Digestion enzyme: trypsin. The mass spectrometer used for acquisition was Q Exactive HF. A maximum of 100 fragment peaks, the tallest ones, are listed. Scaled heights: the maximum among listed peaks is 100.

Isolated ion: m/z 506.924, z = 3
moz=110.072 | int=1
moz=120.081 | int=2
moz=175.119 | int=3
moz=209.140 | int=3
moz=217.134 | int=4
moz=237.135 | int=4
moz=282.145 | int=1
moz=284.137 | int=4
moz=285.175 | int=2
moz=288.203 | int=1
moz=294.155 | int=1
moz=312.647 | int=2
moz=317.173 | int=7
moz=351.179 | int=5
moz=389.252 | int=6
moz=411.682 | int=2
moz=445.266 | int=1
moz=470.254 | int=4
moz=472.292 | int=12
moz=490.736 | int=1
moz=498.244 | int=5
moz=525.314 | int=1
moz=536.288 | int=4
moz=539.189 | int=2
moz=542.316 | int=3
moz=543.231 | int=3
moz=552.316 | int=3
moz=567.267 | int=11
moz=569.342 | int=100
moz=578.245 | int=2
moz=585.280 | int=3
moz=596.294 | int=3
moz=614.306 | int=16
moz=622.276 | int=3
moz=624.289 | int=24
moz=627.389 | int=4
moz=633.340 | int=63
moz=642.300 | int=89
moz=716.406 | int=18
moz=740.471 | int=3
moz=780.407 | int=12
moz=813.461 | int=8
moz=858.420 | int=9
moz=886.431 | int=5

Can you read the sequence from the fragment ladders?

Precursor neutral mass is 1517.750 Da (m/z 506.924, charge state 3+).

y ladder, starting at 19.018 for water plus a proton, read from the C-terminus:
y1 175.119: +156.101 = R
y2 288.203: +113.084 = L/I
y3 389.252: +101.049 = T
y4 536.288: +147.036 = M(+15.99)
y5 633.340: +97.052 = P
y6 780.407: +147.067 = F
What remains between the final y ion and the whole peptide (MH+)? 738.35 = a gap, left open

b ions: N-terminus first, starting mass one proton (1.007):
b2 237.135: +236.128 = a gap (could be H + V, in either order)
b3 294.155: +57.020 = G
b4 351.179: +57.024 = G
b5 498.244: +147.065 = F
b6 585.280: +87.036 = S
b7 642.300: +57.020 = G
b9 886.431: +244.131 = a gap (could be F + P, or L/I + M, in either order)

From b 642.300, y 780.407 and the neutral mass: 97.06 = P

From these steps alone: (236.128 Da)GGFSGPFPM(ox)TLR. Mass does not tell L from I, so L stands for either.

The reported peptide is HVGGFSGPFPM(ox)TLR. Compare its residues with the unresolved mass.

236.128 Da is HV, whose residues add up to 236.127.
Whole peptide: calculated 1517.745 Da, measured 1517.750.

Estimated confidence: 0.99
Interpreted peaks: 110.072 is Imm-H | 120.081 is Imm-F | 175.119 is y1 | 209.140 is a2 | 237.135 is b2 | 284.137 is b6-H2O++ | 285.175 is y5-CH4SO++ | 288.203 is y2 | 294.155 is b3 | 312.647 is b7-H2O++ | 317.173 is y5++ | 351.179 is b4 | 389.252 is y3 | 470.254 is a5 | 472.292 is y4-CH4SO | 498.244 is b5 | 536.288 is y4 | 567.267 is b6-H2O | 569.342 is y5-CH4SO | 585.280 is b6 | 614.306 is a7 | 624.289 is b7-H2O | 633.340 is y5 | 642.300 is b7 | 716.406 is y6-CH4SO | 780.407 is y6 | 813.461 is y7-CH4SO | 886.431 is b9